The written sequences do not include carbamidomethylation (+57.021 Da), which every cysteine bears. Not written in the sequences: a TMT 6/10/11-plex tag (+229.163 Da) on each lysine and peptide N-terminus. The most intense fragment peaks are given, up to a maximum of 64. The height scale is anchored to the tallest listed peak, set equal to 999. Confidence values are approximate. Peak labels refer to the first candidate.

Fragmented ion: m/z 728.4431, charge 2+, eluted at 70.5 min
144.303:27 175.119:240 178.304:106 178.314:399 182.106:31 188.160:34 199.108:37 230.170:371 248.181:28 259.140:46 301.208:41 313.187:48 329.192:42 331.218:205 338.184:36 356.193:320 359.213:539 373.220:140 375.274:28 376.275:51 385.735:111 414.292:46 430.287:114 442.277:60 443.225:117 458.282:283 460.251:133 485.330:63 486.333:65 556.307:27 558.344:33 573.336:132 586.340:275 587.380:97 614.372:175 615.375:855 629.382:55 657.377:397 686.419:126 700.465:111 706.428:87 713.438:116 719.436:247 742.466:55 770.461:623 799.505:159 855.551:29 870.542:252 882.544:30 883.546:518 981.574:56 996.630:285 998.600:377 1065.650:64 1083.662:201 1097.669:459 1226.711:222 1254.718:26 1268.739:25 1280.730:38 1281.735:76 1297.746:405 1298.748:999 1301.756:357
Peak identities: 770.461 = b5, 359.213 = b1, 883.546 = b6, 1097.669 = y10, 657.377 = b4, 998.600 = y9, 230.170 = tag ion, 356.193 = y3-NH3, 996.630 = b7, 458.282 = b2, 586.340 = b3, 870.542 = y8, 719.436 = precursor-H2O 2+, 175.119 = y1, 331.218 = a1, 1083.662 = b8, 799.505 = y7, 373.220 = y3, 460.251 = y4, 573.336 = y5, 686.419 = y6, 443.225 = y4-NH3, 430.287 = a2, 1065.650 = b8-H2O, 981.574 = y9-NH3, 742.466 = a5, 629.382 = a4, 313.187 = int QAL, 259.140 = y2-NH3, 199.108 = int PT, 558.344 = a3, 855.551 = a6, 556.307 = y5-NH3
Interpretation: EVQALILSPTR (99%)
Modified residues: only the fixed ones
Chemical formula: C62[13C]4H115N16[15N]O19
Monoisotopic mass: 1454.8660 Da
Explained intensity: 59%
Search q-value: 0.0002
Order taken from the database: P9-T10

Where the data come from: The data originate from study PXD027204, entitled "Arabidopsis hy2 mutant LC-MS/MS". Sample species: Arabidopsis thaliana. The sample: strain: Col-4; material: seedlings; genotype: wild type; medium: half-strength Murashige and Skoog, 1% sucrose, agar; fraction: 5. Digest: trypsin. Mass spectrometer: Orbitrap Fusion Lumos. Fragmentation method: HCD.